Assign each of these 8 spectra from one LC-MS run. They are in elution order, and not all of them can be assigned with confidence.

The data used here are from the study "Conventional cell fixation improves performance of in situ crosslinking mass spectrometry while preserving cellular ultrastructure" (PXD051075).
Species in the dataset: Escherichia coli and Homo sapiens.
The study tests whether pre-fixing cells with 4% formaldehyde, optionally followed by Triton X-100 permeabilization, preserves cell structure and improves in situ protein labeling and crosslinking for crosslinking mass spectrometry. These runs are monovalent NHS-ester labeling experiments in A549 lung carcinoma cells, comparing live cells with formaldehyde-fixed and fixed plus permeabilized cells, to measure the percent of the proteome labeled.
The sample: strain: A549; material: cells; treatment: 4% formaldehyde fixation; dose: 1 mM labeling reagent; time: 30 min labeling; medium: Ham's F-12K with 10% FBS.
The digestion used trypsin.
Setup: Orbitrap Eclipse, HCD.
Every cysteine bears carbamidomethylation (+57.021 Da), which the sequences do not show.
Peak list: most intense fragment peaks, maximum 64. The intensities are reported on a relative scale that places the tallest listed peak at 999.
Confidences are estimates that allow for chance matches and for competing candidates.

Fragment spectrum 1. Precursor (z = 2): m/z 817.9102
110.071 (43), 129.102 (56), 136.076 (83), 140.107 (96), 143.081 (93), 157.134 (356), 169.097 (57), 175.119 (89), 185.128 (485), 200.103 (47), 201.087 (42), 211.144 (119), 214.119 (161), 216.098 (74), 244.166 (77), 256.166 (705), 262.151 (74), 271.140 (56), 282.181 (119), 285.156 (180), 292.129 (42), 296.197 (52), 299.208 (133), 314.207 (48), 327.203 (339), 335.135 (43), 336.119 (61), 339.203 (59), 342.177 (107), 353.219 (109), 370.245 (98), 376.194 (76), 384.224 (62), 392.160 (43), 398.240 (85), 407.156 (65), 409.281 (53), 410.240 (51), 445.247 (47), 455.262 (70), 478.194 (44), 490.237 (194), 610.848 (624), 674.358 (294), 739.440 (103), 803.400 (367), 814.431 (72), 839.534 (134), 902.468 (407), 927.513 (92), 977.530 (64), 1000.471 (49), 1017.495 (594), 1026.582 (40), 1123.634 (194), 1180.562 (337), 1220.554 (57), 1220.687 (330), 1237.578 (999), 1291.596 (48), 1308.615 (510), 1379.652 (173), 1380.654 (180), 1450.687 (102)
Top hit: ALAAAGYDVEK(prop)NNSR
Assignment confidence: 0.90
Also possible: -
Intensity explained: 70%
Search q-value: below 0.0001
Neutral mass: 1633.806 Da
Identified fragments:
m/z 136.076: Y immonium
m/z 143.081: int. AA
m/z 157.134: a2
m/z 175.119: y1
m/z 185.128: b2
m/z 200.103: int. AAG
m/z 214.119: int. AAA
m/z 256.166: b3
m/z 262.151: y2
m/z 271.140: int. AAAG
m/z 292.129: int. AGY
m/z 299.208: a4
m/z 327.203: b4
m/z 336.119: int. GYD
m/z 370.245: a5
m/z 376.194: y3
m/z 398.240: b5
m/z 407.156: int. AGYD
m/z 455.262: b6
m/z 490.237: y4
m/z 674.358: y5
m/z 803.400: y6
m/z 902.468: y7
m/z 1000.471: y8-NH3
m/z 1017.495: y8
m/z 1180.562: y9
m/z 1220.554: y10-NH3
m/z 1237.578: y10
m/z 1291.596: y11-NH3
m/z 1308.615: y11
m/z 1379.652: y12
m/z 1380.654: y12 M+1
m/z 1450.687: y13

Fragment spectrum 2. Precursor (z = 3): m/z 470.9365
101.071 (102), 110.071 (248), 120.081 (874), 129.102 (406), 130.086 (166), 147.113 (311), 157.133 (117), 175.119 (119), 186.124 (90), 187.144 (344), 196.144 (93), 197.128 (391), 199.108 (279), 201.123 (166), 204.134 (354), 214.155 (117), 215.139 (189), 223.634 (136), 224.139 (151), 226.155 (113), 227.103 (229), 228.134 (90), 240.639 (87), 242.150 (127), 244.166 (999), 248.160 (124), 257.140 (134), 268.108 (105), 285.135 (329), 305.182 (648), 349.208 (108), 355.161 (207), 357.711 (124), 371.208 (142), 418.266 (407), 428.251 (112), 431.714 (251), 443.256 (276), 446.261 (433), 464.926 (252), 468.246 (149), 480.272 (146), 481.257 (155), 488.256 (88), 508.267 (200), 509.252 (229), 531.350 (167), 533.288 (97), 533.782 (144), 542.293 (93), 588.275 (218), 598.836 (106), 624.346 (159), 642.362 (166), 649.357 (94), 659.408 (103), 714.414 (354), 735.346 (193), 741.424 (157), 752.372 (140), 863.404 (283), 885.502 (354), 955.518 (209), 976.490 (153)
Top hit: ITLQDVVSHSK(prop)K
Assignment confidence: 0.90
Also possible: -
Intensity explained: 28%
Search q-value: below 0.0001
Neutral mass: 1409.788 Da
Identified fragments:
m/z 101.071: Q immonium
m/z 110.071: H immonium
m/z 129.102: y1-H2O
m/z 130.086: y1-NH3
m/z 147.113: y1
m/z 187.144: a2
m/z 197.128: b2-H2O
m/z 201.123: y3-NH3++
m/z 215.139: b2
m/z 418.266: y3
m/z 533.288: y9-H2O++
m/z 533.782: y9-NH3++
m/z 542.293: y9++
m/z 598.836: y10++
m/z 624.346: y5-H2O
m/z 642.362: y5
m/z 649.357: y11++
m/z 741.424: y6
m/z 955.518: y8

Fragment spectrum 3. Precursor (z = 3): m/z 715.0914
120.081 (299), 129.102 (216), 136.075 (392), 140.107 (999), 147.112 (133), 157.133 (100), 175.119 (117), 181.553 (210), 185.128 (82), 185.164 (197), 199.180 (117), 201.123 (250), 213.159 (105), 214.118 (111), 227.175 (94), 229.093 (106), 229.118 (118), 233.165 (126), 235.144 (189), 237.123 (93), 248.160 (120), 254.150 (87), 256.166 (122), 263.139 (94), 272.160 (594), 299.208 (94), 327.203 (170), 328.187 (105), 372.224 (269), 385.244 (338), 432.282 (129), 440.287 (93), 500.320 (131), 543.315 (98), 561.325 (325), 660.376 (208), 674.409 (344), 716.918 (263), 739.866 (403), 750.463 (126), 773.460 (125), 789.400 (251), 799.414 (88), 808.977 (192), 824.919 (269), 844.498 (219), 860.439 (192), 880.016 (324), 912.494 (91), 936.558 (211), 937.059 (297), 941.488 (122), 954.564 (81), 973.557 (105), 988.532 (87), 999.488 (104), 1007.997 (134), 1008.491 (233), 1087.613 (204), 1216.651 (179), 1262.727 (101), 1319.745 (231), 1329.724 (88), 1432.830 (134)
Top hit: SK(prop)LAAAILGGVDQIHIKPGAK
Assignment confidence: 0.90
Also possible: -
Intensity explained: 42%
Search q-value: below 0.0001
Neutral mass: 2142.252 Da
Identified fragments:
m/z 129.102: y1-H2O
m/z 147.112: y1
m/z 201.123: y2-NH3
m/z 214.118: int. AAA
m/z 254.150: b2-H2O
m/z 256.166: int. LAA
m/z 272.160: b2
m/z 327.203: int. LAAA
m/z 372.224: y4
m/z 385.244: b3
m/z 432.282: y8++
m/z 440.287: int. K(prop)LAA
m/z 500.320: y5
m/z 660.376: y13++
m/z 716.918: y14++
m/z 750.463: y7
m/z 773.460: y15++
m/z 808.977: y16++
m/z 844.498: y17++
m/z 880.016: y18++
m/z 936.558: y19++
m/z 937.059: y19++ M+1
m/z 954.564: b19-H2O++
m/z 1262.727: y12
m/z 1319.745: y13
m/z 1432.830: y14

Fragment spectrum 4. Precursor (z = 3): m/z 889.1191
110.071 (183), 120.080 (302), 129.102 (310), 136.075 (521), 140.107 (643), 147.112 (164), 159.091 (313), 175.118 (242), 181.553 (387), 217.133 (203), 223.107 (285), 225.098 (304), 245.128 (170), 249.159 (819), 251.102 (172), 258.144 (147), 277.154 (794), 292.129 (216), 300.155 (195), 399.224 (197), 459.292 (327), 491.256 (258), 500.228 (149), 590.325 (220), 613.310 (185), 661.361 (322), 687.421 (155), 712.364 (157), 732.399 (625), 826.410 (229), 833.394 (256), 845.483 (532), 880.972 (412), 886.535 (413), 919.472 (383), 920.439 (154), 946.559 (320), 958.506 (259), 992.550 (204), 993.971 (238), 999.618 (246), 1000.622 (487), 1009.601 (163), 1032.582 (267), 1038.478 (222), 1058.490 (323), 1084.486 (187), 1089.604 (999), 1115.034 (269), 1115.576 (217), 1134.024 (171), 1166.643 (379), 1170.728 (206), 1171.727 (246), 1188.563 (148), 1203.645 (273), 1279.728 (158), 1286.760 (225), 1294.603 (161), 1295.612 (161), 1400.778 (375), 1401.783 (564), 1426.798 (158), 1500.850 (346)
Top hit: SYENQKPPFDAK(prop)NPFLAAVTTNR selected as M+1
Assignment confidence: 0.35
Also possible: SYENQK(prop)PPFDAKNPFLAAVTTNR selected as M+1 [0.05]
Positional isomers that this scan does not fully resolve.
Neutral mass: 2664.335 Da (M+1 peak)
Identified fragments for the first candidate:
m/z 120.080: F immonium
m/z 136.075: Y immonium
m/z 175.118: y1
m/z 223.107: a2
m/z 251.102: b2
m/z 491.256: y4
m/z 590.325: y5
m/z 661.361: y6
m/z 712.364: int. PPFDAK(prop)
m/z 732.399: y7
m/z 845.483: y8
m/z 992.550: y9
m/z 1089.604: y10
m/z 1203.645: y11

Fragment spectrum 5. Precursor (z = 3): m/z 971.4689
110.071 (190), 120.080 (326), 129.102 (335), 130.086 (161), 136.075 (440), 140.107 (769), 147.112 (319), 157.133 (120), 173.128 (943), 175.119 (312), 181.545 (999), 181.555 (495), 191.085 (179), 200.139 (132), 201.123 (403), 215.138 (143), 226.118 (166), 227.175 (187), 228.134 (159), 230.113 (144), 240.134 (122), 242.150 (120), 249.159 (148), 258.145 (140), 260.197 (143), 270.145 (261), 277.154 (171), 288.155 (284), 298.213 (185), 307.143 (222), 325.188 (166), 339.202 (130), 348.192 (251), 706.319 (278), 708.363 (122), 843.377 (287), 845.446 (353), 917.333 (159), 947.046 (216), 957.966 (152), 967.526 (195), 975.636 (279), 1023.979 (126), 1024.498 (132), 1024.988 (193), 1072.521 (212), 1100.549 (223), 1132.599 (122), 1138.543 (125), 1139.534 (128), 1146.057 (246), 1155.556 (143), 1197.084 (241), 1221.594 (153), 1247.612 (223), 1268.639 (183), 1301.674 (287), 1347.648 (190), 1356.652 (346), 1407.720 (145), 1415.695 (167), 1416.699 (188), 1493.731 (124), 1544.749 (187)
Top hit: SISMTTFTQQEIEFLQK(prop)HGNEVCK selected as M+1
Assignment confidence: 0.90
Also possible: -
Intensity explained: 36%
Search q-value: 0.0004
Neutral mass: 2911.385 Da (M+1 peak)
Identified fragments:
m/z 110.071: H immonium
m/z 120.080: F immonium
m/z 129.102: y1-H2O
m/z 130.086: y1-NH3
m/z 147.112: y1
m/z 173.128: a2
m/z 201.123: b2
m/z 270.145: b3-H2O
m/z 288.155: b3
m/z 307.143: y2
m/z 706.319: y6
m/z 708.363: y11++
m/z 843.377: y7
m/z 957.966: y15++
m/z 1072.521: y17++
m/z 1146.057: y18++
m/z 1155.556: y9
m/z 1268.639: y10
m/z 1415.695: y11
m/z 1416.699: y11 M+1
m/z 1544.749: y12

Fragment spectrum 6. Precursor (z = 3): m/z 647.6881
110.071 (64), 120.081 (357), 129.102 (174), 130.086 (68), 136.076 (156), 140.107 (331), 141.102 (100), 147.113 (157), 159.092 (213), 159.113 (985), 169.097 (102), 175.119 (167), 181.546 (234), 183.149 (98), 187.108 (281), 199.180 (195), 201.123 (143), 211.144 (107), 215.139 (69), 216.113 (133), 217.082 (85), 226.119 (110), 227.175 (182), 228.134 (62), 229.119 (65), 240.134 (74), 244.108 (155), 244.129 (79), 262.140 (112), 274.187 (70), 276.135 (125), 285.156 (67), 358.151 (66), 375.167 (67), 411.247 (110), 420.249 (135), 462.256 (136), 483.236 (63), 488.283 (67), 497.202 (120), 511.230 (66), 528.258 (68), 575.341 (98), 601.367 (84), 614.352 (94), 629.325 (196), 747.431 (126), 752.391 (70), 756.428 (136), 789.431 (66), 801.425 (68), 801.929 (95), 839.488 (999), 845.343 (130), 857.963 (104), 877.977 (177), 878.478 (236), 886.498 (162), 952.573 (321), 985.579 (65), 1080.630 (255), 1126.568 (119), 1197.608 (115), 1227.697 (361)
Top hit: SVGWGNIFQLPFK(prop)HVR
Assignment confidence: 0.85
Also possible: -
Intensity explained: 59%
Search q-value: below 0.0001
Neutral mass: 1940.042 Da
Identified fragments:
m/z 110.071: H immonium
m/z 120.081: F immonium
m/z 159.092: W immonium
m/z 159.113: a2
m/z 169.097: b2-H2O
m/z 175.119: y1
m/z 183.149: int. LP-CO
m/z 187.108: b2
m/z 211.144: int. LP
m/z 216.113: int. GW-CO
m/z 226.119: b3-H2O
m/z 228.134: int. NI
m/z 244.108: int. GW
m/z 244.129: b3
m/z 274.187: y2
m/z 276.135: int. FQ
m/z 285.156: int. GNI
m/z 358.151: int. WGN
m/z 411.247: y3
m/z 420.249: y6++
m/z 614.352: y9++
m/z 756.428: y12++
m/z 839.488: y6
m/z 877.977: y14++
m/z 878.478: y14++ M+1
m/z 952.573: y7
m/z 1080.630: y8
m/z 1227.697: y9

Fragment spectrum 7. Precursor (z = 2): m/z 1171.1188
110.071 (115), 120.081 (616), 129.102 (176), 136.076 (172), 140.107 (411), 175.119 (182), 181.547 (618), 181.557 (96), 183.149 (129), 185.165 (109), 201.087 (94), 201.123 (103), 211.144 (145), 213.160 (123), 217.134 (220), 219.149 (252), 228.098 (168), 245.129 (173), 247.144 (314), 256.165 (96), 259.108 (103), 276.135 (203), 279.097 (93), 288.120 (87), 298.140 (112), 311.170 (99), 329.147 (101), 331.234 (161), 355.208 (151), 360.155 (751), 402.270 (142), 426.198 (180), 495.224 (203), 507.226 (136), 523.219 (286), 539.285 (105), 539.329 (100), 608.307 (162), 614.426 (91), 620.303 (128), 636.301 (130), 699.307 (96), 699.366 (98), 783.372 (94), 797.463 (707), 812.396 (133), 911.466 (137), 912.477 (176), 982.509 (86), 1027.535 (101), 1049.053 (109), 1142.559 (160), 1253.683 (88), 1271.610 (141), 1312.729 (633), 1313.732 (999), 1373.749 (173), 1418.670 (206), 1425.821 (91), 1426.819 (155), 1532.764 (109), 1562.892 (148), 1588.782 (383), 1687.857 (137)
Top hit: FVFPFDYLPAEQLCIVAKK(prop)
Assignment confidence: 0.30
Also possible: FVFPFDYLPAEQLCIVAK(prop)K [0.10]
Positional isomers that this scan does not fully resolve.
Neutral mass: 2340.223 Da
Identified fragments for the first candidate:
m/z 120.081: F immonium
m/z 136.076: Y immonium
m/z 219.149: a2
m/z 247.144: b2
m/z 331.234: y2
m/z 402.270: y3
m/z 614.426: y5
m/z 1312.729: y11
m/z 1313.732: y11 M+1
m/z 1425.821: y12
m/z 1426.819: y12 M+1

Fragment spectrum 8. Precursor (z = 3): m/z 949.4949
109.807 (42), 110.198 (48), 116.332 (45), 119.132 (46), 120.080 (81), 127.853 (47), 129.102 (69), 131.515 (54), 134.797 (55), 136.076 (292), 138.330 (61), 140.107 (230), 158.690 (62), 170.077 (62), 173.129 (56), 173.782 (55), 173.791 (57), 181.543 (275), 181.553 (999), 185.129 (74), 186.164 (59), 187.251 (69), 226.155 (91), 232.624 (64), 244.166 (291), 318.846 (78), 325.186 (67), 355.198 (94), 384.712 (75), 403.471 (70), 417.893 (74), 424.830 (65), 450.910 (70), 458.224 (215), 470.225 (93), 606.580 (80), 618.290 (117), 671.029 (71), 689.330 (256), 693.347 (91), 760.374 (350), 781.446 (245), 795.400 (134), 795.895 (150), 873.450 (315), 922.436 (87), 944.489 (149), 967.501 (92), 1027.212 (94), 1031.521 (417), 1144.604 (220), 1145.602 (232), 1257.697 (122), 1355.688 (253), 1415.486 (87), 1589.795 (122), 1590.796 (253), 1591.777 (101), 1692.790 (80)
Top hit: SGEK(prop)PLLGGSLMEYAILSAIAAMNEPK
Assignment confidence: 0.35
Also possible: -
Neutral mass: 2845.463 Da
Identified fragments:
m/z 129.102: y1-H2O
m/z 136.076: Y immonium
m/z 185.129: int. AI
m/z 226.155: y2-H2O
m/z 244.166: y2
m/z 355.198: y3-H2O
m/z 458.224: b4
m/z 470.225: y4-NH3
m/z 618.290: y5
m/z 689.330: y6
m/z 760.374: y7
m/z 781.446: b7
m/z 795.400: b15++
m/z 795.895: b15++ M+1
m/z 873.450: y8
m/z 944.489: y9
m/z 967.501: y18-H2O++
m/z 1031.521: y10
m/z 1144.604: y11
m/z 1145.602: y11 M+1
m/z 1257.697: y12
m/z 1355.688: b13
m/z 1589.795: b15